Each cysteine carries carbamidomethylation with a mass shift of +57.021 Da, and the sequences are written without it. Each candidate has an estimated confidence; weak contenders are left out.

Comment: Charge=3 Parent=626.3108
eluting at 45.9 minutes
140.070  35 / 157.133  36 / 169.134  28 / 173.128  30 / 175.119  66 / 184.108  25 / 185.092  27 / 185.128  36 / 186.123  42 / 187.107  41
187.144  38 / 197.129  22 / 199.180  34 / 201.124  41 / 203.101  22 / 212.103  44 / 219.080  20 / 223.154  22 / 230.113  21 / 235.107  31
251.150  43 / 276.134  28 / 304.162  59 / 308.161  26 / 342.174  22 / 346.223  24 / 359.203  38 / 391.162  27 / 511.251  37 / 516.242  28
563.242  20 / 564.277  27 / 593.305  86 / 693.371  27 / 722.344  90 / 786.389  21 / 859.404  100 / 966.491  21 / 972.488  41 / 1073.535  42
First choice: QTIADFQTIHESFPSR, probability 99%
Modified residues: none | Elemental formula: C83H125N23O27 | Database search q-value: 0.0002 | Organism: Madurella mycetomatis | Order not shown by the fragments: Q1-T2, I3-Q7, S12-F13, P14-S15
Peaks accounted for: 157.133 [internal IA-CO], 175.119 [y(1)], 185.092 [internal PS], 185.128 [internal IA], 212.103 [b(2)-H2O], 223.154 [internal IH-CO], 230.113 [b(2)], 235.107 [internal SF], 251.150 [internal IH], 276.134 [internal FQ], 342.174 [y(3)-NH3], 359.203 [y(3)], 391.162 [internal DFQ], 511.251 [b(5)-H2O], 593.305 [y(5)], 722.344 [y(6)], 859.404 [y(7)], 972.488 [y(8)], 1073.535 [y(9)]

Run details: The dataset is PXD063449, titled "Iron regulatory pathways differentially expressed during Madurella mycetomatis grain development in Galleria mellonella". The origin of the sample is Madurella mycetomatis. Sample details: strain: MM55; material: mycelia; treatment: iron limitation; time: 7 days; medium: iron-deplete yeast nitrogen base with glucose and glutamine, pH 6.5; extract: SDS lysate, FASP tryptic digest. The enzyme used for digestion was trypsin. Fragmentation: HCD; instrument: Q Exactive.